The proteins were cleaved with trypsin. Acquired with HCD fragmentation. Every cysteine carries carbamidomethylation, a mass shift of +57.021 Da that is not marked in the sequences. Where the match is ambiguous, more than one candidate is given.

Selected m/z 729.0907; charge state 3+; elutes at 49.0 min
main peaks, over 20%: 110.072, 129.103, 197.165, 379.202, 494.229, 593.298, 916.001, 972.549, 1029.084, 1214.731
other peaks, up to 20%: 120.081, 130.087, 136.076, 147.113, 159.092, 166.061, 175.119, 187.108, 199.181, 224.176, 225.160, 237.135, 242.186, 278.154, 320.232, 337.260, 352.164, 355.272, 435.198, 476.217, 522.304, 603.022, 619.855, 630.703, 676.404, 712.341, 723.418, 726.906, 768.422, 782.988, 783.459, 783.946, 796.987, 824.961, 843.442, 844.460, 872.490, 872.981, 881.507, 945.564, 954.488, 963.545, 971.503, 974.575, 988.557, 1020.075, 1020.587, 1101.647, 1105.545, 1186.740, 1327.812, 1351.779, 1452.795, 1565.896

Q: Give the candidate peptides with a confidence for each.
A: KLLSYIQRLVQIHVDTMK
How sure: 0.99

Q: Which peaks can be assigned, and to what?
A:
110.072  Imm-H
129.103  y1-H2O
130.087  y1-NH3
136.076  Imm-Y
147.113  y1
224.176  b2-H2O
225.160  b2-NH3
237.135  HV internal
242.186  b2
278.154  y2
337.260  b3-H2O
352.164  HVD internal
355.272  b3
379.202  y3
476.217  y4-H2O
494.229  y4
593.298  y5
712.341  y6-H2O
723.418  parent-NH3^3+
796.987  b13^2+
843.442  y7
872.490  y14^2+
916.001  y15^2+
963.545  y16-H2O^2+
971.503  y8
972.549  y16^2+
1020.075  b17^2+
1029.084  y17^2+

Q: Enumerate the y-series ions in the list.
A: y1, y2, y3, y4, y5, y7, y8, y14, y15, y16 and y17.

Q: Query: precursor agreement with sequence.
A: Error in ppm: +2.3 (calculated m/z 729.0890).

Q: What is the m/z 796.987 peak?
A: Ion b13^2+ is the peak at m/z 796.987: the first 13 residues (KLLSYIQRLVQIH), charge 2+.